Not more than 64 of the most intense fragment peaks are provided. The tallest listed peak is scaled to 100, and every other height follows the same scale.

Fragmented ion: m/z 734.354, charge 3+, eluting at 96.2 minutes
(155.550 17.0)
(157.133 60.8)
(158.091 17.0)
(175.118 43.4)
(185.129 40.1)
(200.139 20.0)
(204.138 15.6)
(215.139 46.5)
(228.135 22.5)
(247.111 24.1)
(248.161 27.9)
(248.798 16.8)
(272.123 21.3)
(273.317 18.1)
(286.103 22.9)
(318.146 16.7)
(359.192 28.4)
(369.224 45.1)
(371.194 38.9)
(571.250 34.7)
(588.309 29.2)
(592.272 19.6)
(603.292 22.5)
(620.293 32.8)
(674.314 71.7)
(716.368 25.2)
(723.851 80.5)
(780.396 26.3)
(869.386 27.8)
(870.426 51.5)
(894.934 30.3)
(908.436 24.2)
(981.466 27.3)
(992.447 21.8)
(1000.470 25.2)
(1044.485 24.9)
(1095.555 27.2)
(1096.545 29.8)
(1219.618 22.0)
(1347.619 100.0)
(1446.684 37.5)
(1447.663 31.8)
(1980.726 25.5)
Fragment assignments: 248.161 is y2 +TK, 620.293 is y5 +DEQ, 870.426 is y7 +HI, 1347.619 is y11, 674.314 is y11++, 1446.684 is y12 +V, 723.851 is y12++, 780.396 is y13++ +I, 1044.485 is y19++, 185.129 is b2 +IA, 359.192 is y3-NH3, 981.466 is y8-NH3, 157.133 is a2, 200.139 is internal-NI-CO, 228.135 is internal-NI
Proposed sequence: IADNGGNIVSFDQHIDEQTK 90%
Molecular formula: C93H145N27O35 | Explained intensity: 47% | Protein: Formyltetrahydrofolate deformylase (purU, O67681) | Position in protein: 24-43 | Protein's organism: Aquifex aeolicus | Peptide ends: one end was not made by the enzyme

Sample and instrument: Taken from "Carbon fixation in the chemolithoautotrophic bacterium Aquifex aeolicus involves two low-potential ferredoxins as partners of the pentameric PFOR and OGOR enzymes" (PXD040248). Species of origin: Aquifex aeolicus. Recorded for this sample: strain: VF5; material: cells; medium: SME mineral medium with thiosulfate under H2/CO2; time: late exponential phase; extract: total protein extract (5% SDS), S-Trap digestion. Digestion enzyme: trypsin. The peptide ions were fragmented by HCD; the mass spectrometer was Q Exactive.